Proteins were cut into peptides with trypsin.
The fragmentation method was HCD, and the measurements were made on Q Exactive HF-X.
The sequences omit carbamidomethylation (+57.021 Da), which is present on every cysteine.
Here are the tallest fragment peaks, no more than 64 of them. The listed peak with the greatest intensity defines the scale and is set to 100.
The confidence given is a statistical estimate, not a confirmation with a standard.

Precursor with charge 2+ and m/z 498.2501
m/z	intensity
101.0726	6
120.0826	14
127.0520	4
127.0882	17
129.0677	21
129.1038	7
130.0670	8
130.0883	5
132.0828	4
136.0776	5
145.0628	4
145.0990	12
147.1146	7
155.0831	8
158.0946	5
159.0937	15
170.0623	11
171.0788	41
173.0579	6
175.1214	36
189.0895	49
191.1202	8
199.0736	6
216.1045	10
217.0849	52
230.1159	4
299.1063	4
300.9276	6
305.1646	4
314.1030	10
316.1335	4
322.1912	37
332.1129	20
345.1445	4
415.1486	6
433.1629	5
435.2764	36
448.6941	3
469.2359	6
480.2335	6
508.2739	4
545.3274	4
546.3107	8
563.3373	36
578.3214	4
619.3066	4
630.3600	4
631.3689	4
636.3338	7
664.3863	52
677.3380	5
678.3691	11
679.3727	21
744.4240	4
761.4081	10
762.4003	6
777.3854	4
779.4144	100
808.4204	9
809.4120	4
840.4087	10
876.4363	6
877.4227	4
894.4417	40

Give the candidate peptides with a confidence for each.
1) TDDTQLFR (0.99)

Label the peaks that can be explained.
  175.12 y1
  322.19 y2
  435.28 y3
  563.34 y4
  664.39 y5
  779.41 y6
  894.44 y7
  217.08 b2
  332.11 b3
  433.16 b4
  158.09 y1-NH3
  305.16 y2-NH3
  545.33 y4-H2O
  546.31 y4-NH3
  761.41 y6-H2O
  876.44 y7-H2O
  877.42 y7-NH3
  199.07 b2-H2O
  314.10 b3-H2O
  415.15 b4-H2O
  189.09 a2
  230.12 internal TQ
  345.14 internal DTQ
  101.07 Q immonium
  120.08 F immonium

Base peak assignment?
For m/z 779.4144, the assignment is y6: the last 6 residues (DTQLFR), charge 1+.

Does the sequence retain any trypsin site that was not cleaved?
Missed sites: 0.

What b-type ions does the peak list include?
b2, b3 and b4.